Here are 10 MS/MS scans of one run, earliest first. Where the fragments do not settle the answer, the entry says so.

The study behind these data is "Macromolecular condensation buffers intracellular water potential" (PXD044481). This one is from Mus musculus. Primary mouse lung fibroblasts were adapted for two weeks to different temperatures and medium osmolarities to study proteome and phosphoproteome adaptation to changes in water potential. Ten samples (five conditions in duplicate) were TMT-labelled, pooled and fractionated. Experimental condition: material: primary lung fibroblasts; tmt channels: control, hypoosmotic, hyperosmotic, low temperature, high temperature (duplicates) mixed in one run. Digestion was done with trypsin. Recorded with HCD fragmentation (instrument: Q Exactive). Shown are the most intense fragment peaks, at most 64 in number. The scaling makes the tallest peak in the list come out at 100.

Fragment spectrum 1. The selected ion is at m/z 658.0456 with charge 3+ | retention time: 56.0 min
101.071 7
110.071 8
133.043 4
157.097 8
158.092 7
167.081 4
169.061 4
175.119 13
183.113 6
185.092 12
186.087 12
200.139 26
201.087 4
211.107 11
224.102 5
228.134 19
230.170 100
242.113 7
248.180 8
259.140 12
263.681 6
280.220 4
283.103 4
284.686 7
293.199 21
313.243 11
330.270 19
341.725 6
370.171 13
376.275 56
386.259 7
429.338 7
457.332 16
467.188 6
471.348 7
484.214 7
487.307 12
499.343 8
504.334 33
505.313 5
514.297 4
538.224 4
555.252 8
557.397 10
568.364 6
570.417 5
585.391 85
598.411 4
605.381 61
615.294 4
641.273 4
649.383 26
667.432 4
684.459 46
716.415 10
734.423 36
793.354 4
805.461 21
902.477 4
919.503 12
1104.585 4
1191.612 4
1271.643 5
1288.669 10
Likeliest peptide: NLK(+229.16)VPSGQNAETQK(+229.16)
Confidence in the match: 0.99
Mass error: -0.3 ppm; Cleavages seen: 11 of 13; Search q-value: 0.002
Peaks accounted for:
376.28 → y1+
504.33 → y2+
605.38 → y3+
734.42 → y4+
805.46 → y5+
919.50 → y6+
1104.59 → y8+
1191.61 → y9+
1288.67 → y10+
228.13 → b2+
585.39 → b3+
293.20 → b3++
684.46 → b4+
487.31 → y2-NH3+
716.42 → y4-H2O+
902.48 → y6-NH3+
1271.64 → y10-NH3+
211.11 → b2-NH3+
568.36 → b3-NH3+
284.69 → b3-NH3++
667.43 → b4-NH3+
200.14 → a2+
557.40 → a3+
157.10 → int(PS-CO)
158.09 → int(GQ-CO)
167.08 → int(PS-H2O)
185.09 → int(PS)
186.09 → int(GQ)
201.09 → int(AE)
224.10 → int(PSG-H2O)
242.11 → int(PSG)
370.17 → int(PSGQ)
429.34 → int(K(+229.16)V-CO)
457.33 → int(K(+229.16)V)
471.35 → int(LK(+229.16))
484.21 → int(PSGQN)
555.25 → int(PSGQNA)
570.42 → int(LK(+229.16)V)
101.07 → Imm-Q
230.17 → intact tag

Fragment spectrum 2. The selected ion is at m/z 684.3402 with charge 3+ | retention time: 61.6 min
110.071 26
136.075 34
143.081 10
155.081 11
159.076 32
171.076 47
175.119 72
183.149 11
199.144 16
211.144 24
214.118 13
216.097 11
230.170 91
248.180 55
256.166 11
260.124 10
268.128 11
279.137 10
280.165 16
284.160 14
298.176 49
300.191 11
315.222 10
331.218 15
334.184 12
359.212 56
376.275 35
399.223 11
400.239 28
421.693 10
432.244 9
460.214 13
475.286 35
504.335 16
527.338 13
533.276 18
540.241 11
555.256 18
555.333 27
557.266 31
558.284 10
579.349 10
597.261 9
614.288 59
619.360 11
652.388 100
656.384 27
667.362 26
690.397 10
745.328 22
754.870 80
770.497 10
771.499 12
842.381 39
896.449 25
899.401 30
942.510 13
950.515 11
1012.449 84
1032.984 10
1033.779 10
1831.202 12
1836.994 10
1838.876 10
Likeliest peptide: (+229.16)-TGTP(+15.99)GLP(+15.99)GPP(+15.99)GPMGPP(+15.99)GDR
Confidence in the match: 0.65
Peaks accounted for:
175.12 → y1+
460.21 → y4+
557.27 → y5+
279.14 → y5++
614.29 → y6+
745.33 → y7+
842.38 → y8+
421.69 → y8++
899.40 → y9+
1012.45 → y10+
555.26 → y11++
331.22 → b1+
942.51 → b8+
540.24 → y5-NH3+
597.26 → y6-NH3+
268.13 → int(P(+15.99)GP)
284.16 → int(P(+15.99)GL)
230.17 → intact tag

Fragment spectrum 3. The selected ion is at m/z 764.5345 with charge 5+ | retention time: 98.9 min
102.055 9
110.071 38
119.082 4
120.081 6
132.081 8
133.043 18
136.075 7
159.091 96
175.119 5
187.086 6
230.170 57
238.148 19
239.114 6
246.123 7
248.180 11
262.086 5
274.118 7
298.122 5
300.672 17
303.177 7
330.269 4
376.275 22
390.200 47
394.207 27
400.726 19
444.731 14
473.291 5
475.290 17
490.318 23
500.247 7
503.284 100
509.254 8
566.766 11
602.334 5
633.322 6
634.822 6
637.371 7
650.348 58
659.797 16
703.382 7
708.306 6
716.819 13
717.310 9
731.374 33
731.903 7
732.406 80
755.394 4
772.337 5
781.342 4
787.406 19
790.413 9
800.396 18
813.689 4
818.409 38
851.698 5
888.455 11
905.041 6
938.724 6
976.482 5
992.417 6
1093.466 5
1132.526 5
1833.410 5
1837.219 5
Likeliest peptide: (+229.16)-C(+57.02)IPMSWTC(+57.02)DK(+229.16)EDDC(+57.02)ENGEDETHC(+57.02)NK(+229.16) selected as M+1
Confidence in the match: 0.90
Also possible: (+229.16)-C(+57.02)IPMSWTC(+57.02)DK(+229.16)EDDC(+57.02)EN(+0.98)GEDETHC(+57.02)NK(+229.16) (0.05)
The extra dalton could be deamidation or an isotope peak.
Cleavages seen: 17 of 24; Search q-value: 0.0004
Peaks accounted for (best match):
376.28 → y1+
490.32 → y2+
650.35 → y3+
787.41 → y4+
394.21 → y4++
888.46 → y5+
444.73 → y5++
509.25 → y6++
1132.53 → y7+
566.77 → y7++
659.80 → y9++
716.82 → y10++
781.34 → y11++
851.70 → y17+++
905.04 → y18+++
938.72 → y19+++
390.20 → b1+
503.28 → b2+
731.37 → b4+
818.41 → b5+
473.29 → y2-NH3+
633.32 → y3-NH3+
500.25 → y6-H2O++
708.31 → y10-NH3++
772.34 → y11-H2O++
800.40 → b5-H2O+
475.29 → a2+
703.38 → a4+
790.41 → a5+
239.11 → int(TH)
246.12 → int(SW-CO)
262.09 → int(TC(+57.02))
274.12 → int(SW)
602.33 → int(DK(+229.16)E)
102.06 → Imm-E
110.07 → Imm-H
133.04 → Imm-C(cam)
159.09 → Imm-W
230.17 → intact tag

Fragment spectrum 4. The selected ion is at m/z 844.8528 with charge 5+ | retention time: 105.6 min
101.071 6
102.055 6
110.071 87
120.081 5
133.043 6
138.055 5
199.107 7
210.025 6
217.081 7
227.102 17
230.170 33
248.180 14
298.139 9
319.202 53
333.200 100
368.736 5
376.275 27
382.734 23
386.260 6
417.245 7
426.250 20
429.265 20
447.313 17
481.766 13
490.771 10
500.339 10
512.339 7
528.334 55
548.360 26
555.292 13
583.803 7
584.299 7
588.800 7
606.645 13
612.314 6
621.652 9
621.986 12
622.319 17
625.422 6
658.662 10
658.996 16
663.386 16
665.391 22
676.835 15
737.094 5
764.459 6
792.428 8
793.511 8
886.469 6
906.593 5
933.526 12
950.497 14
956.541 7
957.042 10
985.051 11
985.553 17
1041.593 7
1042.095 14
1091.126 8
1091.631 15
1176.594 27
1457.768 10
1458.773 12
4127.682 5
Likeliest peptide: (+229.16)-AQVHVSEEGGEPEAM(+15.99)LQVLGPK(+229.16)PALPEGTEDTAK(+229.16) selected as M+2
Confidence in the match: 0.80
Also possible: (+229.16)-AQVHVSEEGGEP(+15.99)EAMLQVLGPK(+229.16)PALPEGTEDTAK(+229.16) selected as M+2 (0.15)
Localization is not certain.
Peaks accounted for (best match):
376.28 → y1+
447.31 → y2+
548.36 → y3+
663.39 → y4+
792.43 → y5+
950.50 → y7+
1176.59 → y9+
588.80 → y9++
1457.77 → y12+
956.54 → y14++
985.05 → y15++
1041.59 → y16++
1091.13 → y17++
429.27 → b2+
528.33 → b3+
665.39 → b4+
333.20 → b4++
764.46 → b5+
382.73 → b5++
426.25 → b6++
490.77 → b7++
555.29 → b8++
583.80 → b9++
612.31 → b10++
676.84 → b11++
417.25 → b6-H2O++
481.77 → b7-H2O++
500.34 → a3+
199.11 → int(EP-CO)
217.08 → int(SE)
227.10 → int(EP)
298.14 → int(PEA)
512.34 → int(GPK(+229.16))
625.42 → int(LGPK(+229.16))
101.07 → Imm-Q
102.06 → Imm-E
110.07 → Imm-H
230.17 → intact tag
957.04 → y14++ M+1
985.55 → y15++ M+1
1042.10 → y16++ M+1
1091.63 → y17++ M+1
1458.77 → y12+ M+1

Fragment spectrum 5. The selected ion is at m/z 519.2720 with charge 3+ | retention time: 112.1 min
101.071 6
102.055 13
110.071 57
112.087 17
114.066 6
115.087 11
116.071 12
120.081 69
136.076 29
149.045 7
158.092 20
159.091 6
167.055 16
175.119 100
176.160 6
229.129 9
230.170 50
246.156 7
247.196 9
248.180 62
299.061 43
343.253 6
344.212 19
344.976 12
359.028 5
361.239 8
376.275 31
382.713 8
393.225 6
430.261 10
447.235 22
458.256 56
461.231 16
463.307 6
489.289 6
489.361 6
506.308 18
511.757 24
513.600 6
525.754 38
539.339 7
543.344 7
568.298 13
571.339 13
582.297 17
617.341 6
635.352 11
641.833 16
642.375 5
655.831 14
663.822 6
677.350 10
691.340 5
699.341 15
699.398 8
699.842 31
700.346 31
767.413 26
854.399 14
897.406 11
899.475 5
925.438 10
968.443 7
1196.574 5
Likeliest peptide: (+229.16)-NNLAGAEELFAR plus a sodium ion in place of a proton (+21.982 Da), site not determined
Confidence in the match: 0.90
Peaks accounted for:
175.12 → y1+
246.16 → y2+
393.23 → y3+
506.31 → y4+
635.35 → y5+
344.21 → b1+
458.26 → b2+
571.34 → b3+
642.38 → b4+
699.40 → b5+
158.09 → y1-NH3+
229.13 → y2-NH3+
617.34 → y5-H2O+
897.41 → y8-NH3+
968.44 → y9-NH3+
430.26 → a2+
543.34 → a3+
513.60 → precursor-NH3+++
102.06 → Imm-E
112.09 → Imm-R-NH3
120.08 → Imm-F
230.17 → intact tag

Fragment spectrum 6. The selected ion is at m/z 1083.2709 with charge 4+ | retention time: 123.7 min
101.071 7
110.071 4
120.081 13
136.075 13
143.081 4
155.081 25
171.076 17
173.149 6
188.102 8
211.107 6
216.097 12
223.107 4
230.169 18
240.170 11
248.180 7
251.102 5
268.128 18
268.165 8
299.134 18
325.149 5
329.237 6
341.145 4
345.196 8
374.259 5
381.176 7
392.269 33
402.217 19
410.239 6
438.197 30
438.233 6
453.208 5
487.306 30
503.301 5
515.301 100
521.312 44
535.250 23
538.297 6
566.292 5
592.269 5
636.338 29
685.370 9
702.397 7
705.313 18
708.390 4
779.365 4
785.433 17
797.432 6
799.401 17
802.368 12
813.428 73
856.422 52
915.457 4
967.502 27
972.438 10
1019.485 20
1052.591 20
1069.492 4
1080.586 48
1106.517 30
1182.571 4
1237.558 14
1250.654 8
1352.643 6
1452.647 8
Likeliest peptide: unassigned

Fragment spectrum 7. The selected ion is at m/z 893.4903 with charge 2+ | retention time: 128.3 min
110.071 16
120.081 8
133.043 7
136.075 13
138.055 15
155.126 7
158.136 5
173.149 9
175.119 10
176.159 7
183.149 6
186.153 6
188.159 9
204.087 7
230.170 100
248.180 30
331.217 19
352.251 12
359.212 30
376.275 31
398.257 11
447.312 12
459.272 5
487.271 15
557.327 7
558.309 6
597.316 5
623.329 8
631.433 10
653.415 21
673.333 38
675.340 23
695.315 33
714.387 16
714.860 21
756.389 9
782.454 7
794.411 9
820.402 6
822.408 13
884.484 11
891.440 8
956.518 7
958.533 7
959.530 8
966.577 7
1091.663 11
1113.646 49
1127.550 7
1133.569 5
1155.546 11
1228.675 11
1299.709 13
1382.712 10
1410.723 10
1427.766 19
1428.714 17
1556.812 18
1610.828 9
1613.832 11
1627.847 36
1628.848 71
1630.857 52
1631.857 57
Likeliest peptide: (+229.16)-EQADFAIEALAK(+229.16) with a sodium ion in place of a proton (+21.982 Da); the site is not settled
Confidence in the match: 0.75
Also possible: (+229.16)-EQADFALEALAK(+229.16) and a sodium ion in place of a proton (+21.982 Da), position not fixed by the fragments (0.15)
Mass alone cannot separate the I and L versions.
Peaks accounted for (best match):
376.28 → y1+
447.31 → y2+
631.43 → y4+
782.45 → y5+
966.58 → y7+
1113.65 → y8+
557.33 → y8++
1228.68 → y9+
1299.71 → y10+
1427.77 → y11+
714.39 → y11++
359.21 → b1+
487.27 → b2+
558.31 → b3+
673.33 → b4+
820.40 → b5+
891.44 → b6+
1155.55 → b8+
331.22 → a1+
459.27 → a2+
1127.55 → a8+
884.48 → precursor-H2O++
120.08 → Imm-F
230.17 → intact tag

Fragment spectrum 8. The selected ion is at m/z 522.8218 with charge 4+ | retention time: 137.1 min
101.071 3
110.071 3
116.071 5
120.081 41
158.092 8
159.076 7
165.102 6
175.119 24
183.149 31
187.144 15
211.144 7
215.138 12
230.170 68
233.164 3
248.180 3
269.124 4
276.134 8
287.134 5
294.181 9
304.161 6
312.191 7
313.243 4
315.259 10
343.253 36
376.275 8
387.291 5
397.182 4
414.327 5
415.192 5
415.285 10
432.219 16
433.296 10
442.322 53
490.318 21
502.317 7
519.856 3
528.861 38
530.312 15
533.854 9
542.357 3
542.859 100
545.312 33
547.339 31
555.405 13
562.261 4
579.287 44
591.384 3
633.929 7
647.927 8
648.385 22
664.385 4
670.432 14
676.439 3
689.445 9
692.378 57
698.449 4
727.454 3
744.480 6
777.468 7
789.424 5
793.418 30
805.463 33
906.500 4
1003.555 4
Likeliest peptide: (+229.16)-LVIN(+0.98)GK(+229.16)PITIFQER selected as M+1
Confidence in the match: 0.90
Cleavages seen: 13 of 13
Peaks accounted for:
175.12 → y1+
304.16 → y2+
432.22 → y3+
579.29 → y4+
692.38 → y5+
793.42 → y6+
906.50 → y7+
1003.56 → y8+
343.25 → b1+
442.32 → b2+
555.41 → b3+
670.43 → b4+
727.45 → b5+
542.86 → b6++
591.38 → b7++
647.93 → b8++
698.45 → b9++
158.09 → y1-NH3+
287.13 → y2-NH3+
415.19 → y3-NH3+
562.26 → y4-NH3+
533.85 → b6-H2O++
689.45 → b9-H2O++
315.26 → a1+
414.33 → a2+
183.15 → int(PI-CO)
187.14 → int(IT-CO)
211.14 → int(PI)
215.14 → int(IT)
276.13 → int(FQ)
294.18 → int(PIT-H2O)
312.19 → int(PIT)
387.29 → int(GK(+229.16)-CO)
415.29 → int(GK(+229.16))
530.31 → int(N(+0.98)GK(+229.16))
101.07 → Imm-Q
120.08 → Imm-F
230.17 → intact tag

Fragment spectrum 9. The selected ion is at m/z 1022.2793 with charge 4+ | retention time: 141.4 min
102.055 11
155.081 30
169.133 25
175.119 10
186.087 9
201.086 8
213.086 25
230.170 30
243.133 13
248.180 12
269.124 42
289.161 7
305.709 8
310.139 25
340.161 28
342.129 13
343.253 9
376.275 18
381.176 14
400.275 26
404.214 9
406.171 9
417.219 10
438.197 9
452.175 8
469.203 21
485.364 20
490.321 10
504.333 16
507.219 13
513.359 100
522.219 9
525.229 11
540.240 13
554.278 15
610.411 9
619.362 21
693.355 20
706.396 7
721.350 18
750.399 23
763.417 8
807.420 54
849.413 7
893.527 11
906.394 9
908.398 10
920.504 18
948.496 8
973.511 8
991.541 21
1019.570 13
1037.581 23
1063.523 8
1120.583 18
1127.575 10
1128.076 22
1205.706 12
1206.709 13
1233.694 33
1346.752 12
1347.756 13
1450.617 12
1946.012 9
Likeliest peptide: (+229.16)-LGLPPGEGSPVPGNAEAGPPDPDESAVLLEAIGPVHQNR selected as M+3
Confidence in the match: 0.70
Also possible: (+229.16)-LGLPPGEGSPVPGN(+0.98)AEAGPPDPDESAVLLEAIGPVHQNR selected as M+2 (0.15)
The extra dalton could be deamidation or an isotope peak.
Peaks accounted for (best match):
175.12 → y1+
289.16 → y2+
417.22 → y3+
554.28 → y4+
750.40 → y6+
807.42 → y7+
404.21 → y7++
920.50 → y8+
991.54 → y9+
1120.58 → y10+
1346.75 → y12+
1127.58 → y21++
343.25 → b1+
400.28 → b2+
513.36 → b3+
610.41 → b4+
893.53 → b7+
1037.58 → b9+
1233.69 → b11+
1019.57 → b9-H2O+
485.36 → a3+
1205.71 → a11+
155.08 → int(PG)
186.09 → int(NA)
201.09 → int(AE)
213.09 → int(PD)
243.13 → int(LE)
269.12 → int(PGN)
310.14 → int(PPD)
340.16 → int(PGNA)
342.13 → int(PDE)
381.18 → int(PPGE)
438.20 → int(PPGEG)
469.20 → int(PGNAE)
522.22 → int(PPDPD)
525.23 → int(PPGEGS)
540.24 → int(PGNAEA)
102.06 → Imm-E
230.17 → intact tag
1128.08 → y21++ M+1
1206.71 → a11+ M+1
1347.76 → y12+ M+1

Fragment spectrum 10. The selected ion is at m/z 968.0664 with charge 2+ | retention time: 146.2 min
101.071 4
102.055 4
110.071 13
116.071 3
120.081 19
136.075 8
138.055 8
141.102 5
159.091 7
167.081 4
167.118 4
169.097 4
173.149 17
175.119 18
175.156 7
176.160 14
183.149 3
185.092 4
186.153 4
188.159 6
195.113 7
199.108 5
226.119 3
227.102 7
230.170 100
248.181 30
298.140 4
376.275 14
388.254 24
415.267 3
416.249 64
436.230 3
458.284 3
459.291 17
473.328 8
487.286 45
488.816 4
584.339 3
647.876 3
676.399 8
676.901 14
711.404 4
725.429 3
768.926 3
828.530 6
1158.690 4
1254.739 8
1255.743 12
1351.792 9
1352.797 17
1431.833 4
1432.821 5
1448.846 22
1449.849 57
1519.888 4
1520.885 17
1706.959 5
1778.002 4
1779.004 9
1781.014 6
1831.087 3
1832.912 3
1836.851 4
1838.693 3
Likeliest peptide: (+229.16)-WAPPPSIELTNLLVR
Confidence in the match: 0.85
Mass error: -0.5 ppm; Cleavages seen: 6 of 14; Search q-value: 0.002; Termini: one end was not made by the enzyme
Peaks accounted for:
175.12 → y1+
828.53 → y7+
1254.74 → y11+
1351.79 → y12+
676.40 → y12++
1448.85 → y13+
1519.89 → y14+
416.25 → b1+
487.29 → b2+
584.34 → b3+
388.25 → a1+
459.29 → a2+
102.06 → Imm-E
159.09 → Imm-W
230.17 → intact tag
1255.74 → y11+ M+1